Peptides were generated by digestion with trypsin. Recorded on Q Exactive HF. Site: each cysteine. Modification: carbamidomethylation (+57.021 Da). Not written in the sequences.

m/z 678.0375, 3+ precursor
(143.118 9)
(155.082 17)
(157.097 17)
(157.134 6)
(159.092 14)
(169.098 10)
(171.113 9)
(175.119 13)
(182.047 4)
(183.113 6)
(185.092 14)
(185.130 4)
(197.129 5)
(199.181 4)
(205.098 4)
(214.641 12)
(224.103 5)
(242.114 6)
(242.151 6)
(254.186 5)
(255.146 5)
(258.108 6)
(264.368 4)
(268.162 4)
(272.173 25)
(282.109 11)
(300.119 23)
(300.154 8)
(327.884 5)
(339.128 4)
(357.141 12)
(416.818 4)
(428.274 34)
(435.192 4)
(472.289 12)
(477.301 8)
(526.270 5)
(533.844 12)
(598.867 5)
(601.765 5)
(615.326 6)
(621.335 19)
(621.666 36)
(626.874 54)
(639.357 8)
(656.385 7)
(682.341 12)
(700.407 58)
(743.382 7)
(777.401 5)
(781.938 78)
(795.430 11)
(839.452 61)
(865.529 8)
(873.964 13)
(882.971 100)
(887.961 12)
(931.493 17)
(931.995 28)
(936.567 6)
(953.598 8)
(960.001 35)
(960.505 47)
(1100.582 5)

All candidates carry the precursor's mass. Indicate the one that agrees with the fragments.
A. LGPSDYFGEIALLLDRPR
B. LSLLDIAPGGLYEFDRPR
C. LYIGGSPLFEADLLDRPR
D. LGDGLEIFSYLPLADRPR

Candidate A. Count the b and y ions that match: 17 for A, 5 for B, 6 for C and 8 for D.

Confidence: high, 99%
Peak labels: 143.118: a2 | 155.082: int(GP) | 157.097: int(PS-CO) | 157.134: int(IA-CO) | 171.113: b2 | 175.119: y1 | 185.092: int(PS) | 185.130: int(IA) | 205.098: int(FG) | 214.641: y3²⁺ | 224.103: int(GPS-H2O) | 242.114: int(GPS) | 255.146: y2-NH3 | 268.162: b3 | 272.173: y2 | 282.109: int(PSD-H2O) | 300.119: int(PSD) | 300.154: int(GEI) | 357.141: int(GPSD) | 428.274: y3 | 477.301: y8²⁺ | 526.270: y4-NH3 | 533.844: y9²⁺ | 621.335: y16³⁺ | 621.666: y16³⁺+i | 626.874: y11²⁺ | 639.357: y5-NH3 | 656.385: y5 | 700.407: y12²⁺ | 781.938: y13²⁺ | 839.452: y14²⁺ | 865.529: y7-NH3 | 873.964: y15-H2O²⁺ | 882.971: y15²⁺ | 931.493: y16²⁺ | 931.995: y16²⁺+i | 936.567: y8-NH3 | 953.598: y8 | 960.001: y17²⁺ | 960.505: y17²⁺+i